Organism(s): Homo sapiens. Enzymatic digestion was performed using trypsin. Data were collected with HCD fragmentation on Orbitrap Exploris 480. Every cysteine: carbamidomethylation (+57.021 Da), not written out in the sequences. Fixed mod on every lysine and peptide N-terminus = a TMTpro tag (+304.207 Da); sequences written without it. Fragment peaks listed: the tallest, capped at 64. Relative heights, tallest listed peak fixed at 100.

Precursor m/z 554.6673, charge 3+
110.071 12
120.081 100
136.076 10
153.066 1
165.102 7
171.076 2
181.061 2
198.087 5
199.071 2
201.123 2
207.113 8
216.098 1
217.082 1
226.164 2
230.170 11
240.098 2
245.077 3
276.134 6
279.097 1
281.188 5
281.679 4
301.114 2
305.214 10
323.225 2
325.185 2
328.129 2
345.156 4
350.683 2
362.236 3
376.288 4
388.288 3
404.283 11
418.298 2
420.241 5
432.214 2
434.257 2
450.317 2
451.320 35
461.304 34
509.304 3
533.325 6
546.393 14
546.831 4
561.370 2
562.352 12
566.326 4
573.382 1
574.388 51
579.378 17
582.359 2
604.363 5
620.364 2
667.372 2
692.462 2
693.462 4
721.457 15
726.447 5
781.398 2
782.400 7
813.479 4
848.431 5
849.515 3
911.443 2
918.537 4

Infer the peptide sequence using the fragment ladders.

The precursor ion (m/z 554.6673, charge 3+) has a neutral mass of 1660.980 Da.

y series read C-terminus first; origin at water plus a proton (19.018):
y1 451.320: +432.302 = K(+304.21)
y2 579.378: +128.058 = Q
y3 726.447: +147.069 = F
y4 813.479: +87.032 = S
Last y -> MH+ (whole peptide): 848.51 = a stretch that the mass alone does not identify

Start at 1.007 (a proton) and follow the b series from the N-terminus:
b1 404.283: +403.276 = V with the terminal +304.21
b2 461.304: +57.021 = G
b3 574.388: +113.084 = L/I
b4 721.457: +147.069 = F
b5 849.515: +128.058 = Q

Assigned peptide VGIFQSFQK, theoretical mass 1660.980 Da. The ladders do not distinguish L from I.

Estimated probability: 99%
Interpreted peaks:
120.08,imm. F
198.09,internal QS-H2O
216.10,internal QS
226.16,y1(2+)
276.13,internal FQ
281.68,y2-NH3(2+)
305.21,whole tag
376.29,a1
404.28,b1
420.24,y8(3+)
451.32,y1
461.30,b2
546.39,a3
561.37,y2-H2O
562.35,y2-NH3
574.39,b3
579.38,y2
693.46,a4
721.46,b4
726.45,y3
813.48,y4
849.52,b5
918.54,b6-H2O